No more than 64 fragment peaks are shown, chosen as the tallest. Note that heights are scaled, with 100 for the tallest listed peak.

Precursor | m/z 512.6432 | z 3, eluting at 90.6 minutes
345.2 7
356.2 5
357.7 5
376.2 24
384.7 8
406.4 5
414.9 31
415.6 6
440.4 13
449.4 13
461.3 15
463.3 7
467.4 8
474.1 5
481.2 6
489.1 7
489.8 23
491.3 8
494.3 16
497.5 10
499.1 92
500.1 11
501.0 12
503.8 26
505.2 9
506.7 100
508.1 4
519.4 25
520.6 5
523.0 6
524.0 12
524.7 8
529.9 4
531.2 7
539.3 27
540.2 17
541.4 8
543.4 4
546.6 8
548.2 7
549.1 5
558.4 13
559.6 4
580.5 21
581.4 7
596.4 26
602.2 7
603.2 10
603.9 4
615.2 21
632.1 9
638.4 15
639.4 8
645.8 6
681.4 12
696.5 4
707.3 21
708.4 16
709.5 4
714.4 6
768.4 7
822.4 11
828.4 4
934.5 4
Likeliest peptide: [+229.1629]-GVIPPEVGNVAVR
Match probability: 99%
Modified residues: a TMT 6/10/11-plex tag on the N-terminus | Monoisotopic mass: 1534.9034 Da | Error: +2.8 ppm | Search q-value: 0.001 | Protein: Cytosolic endo-beta-N-acetylglucosaminidase (ENGASE, Q8NFI3) | Protein positions: 469-481 | Species: Homo sapiens | Precursor neutral mass: 1534.908 Da | Residues whose order the peaks leave open: G1-I3, P4-E6
Assigned peaks:
- y_3+, 345.2
- y_5+, 558.4
- y_6+, 615.2
- y_7+, 714.4
- y_7++, 357.7
- y_10++, 519.4
- b_3+, 499.1
- b_6+, 822.4
- b_7++, 461.3
- b_8++, 489.8
- b_9++, 546.6
- b_11++, 632.1
- b_12++, 681.4
- b_4+ or b_10++, 596.4
- prec-H2O+++, 506.7
- b_3+ M+1, 500.1
- y_5+ M+1, 559.6

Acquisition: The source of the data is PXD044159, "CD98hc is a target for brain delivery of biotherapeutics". Derived from Homo sapiens. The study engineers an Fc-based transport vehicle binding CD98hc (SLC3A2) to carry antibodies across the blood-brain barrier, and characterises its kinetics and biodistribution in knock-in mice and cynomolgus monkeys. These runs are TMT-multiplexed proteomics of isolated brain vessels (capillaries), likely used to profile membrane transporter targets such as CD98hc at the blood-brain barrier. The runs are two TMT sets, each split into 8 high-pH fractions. The digestion used trypsin. Mass spectrometer: Orbitrap Fusion. Fragmentation method: CID. The fragment scans are low resolution (about ±0.5 m/z).